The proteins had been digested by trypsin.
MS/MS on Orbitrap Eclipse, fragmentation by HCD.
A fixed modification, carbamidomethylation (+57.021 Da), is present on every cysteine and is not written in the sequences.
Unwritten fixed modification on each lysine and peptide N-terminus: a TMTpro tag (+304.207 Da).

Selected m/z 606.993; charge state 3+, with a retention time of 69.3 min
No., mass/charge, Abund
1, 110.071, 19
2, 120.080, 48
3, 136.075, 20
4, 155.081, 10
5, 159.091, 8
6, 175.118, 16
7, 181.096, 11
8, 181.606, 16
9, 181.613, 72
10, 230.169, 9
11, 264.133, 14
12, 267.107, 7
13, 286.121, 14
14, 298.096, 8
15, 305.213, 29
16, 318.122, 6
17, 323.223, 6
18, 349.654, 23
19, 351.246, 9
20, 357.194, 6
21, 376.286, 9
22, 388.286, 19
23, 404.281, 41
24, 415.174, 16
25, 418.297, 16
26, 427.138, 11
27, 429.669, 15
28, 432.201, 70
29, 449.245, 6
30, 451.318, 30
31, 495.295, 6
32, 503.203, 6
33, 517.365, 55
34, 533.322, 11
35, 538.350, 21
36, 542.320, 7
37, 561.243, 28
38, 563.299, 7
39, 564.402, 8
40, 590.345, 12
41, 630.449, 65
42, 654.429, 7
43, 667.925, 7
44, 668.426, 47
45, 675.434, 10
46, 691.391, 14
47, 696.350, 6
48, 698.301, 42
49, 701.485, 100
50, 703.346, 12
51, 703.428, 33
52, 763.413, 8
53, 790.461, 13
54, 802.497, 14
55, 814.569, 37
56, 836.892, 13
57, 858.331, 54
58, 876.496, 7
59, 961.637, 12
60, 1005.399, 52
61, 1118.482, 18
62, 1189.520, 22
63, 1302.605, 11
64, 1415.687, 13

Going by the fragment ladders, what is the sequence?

The precursor ion at m/z 606.993 carries charge 3+, so its neutral mass is 1817.957 Da.

y ladder (C-terminus first), start = water + proton (19.018):
y1 175.118: +156.100 = R
y3 432.201: +257.083 = a gap that may be C(+57.02) + P, or E + Q (this step gives no order)
y4 561.243: +129.042 = E
y5 698.301: +137.058 = H
y6 858.331: +160.030 = C(+57.02)
y7 1005.399: +147.068 = F
y8 1118.482: +113.083 = L/I
y9 1189.520: +71.038 = A
y10 1302.605: +113.085 = L/I
y11 1415.687: +113.082 = L/I
Taking the last y ion from MH+ leaves 403.28 = V with the terminal +304.21

From a start of one proton (1.007), the b ions read from the N-terminal end:
b1 404.281: +403.274 = V with the terminal +304.21
b2 517.365: +113.084 = L/I
b3 630.449: +113.084 = L/I
b4 701.485: +71.036 = A
b5 814.569: +113.084 = L/I
b6 961.637: +147.068 = F

Partial sequence: VLLALFCHE[gap 257.083]R. Mass does not tell L from I, so L stands for either.

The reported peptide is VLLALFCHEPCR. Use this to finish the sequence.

- PC(cam): calculated 257.083, observed 257.083
Whole peptide: calculated 1817.961 Da, measured 1817.957.

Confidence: 0.99
Peak annotations: H immonium = 110.071 | F immonium = 120.080 | y1 = 175.118 | internal HE = 267.107 | internal CH = 298.096 | tag ion = 305.213 | y2-NH3 = 318.122 | y5²⁺ = 349.654 | a1 = 376.286 | b1 = 404.281 | y3-NH3 = 415.174 | internal CHE = 427.138 | y6²⁺ = 429.669 | y3 = 432.201 | y7²⁺ = 503.203 | b2 = 517.365 | y4 = 561.243 | b3 = 630.449 | y5 = 698.301 | b4 = 701.485 | b5 = 814.569 | y6 = 858.331 | b6 = 961.637 | y7 = 1005.399 | y8 = 1118.482 | y9 = 1189.520 | y10 = 1302.605 | y11 = 1415.687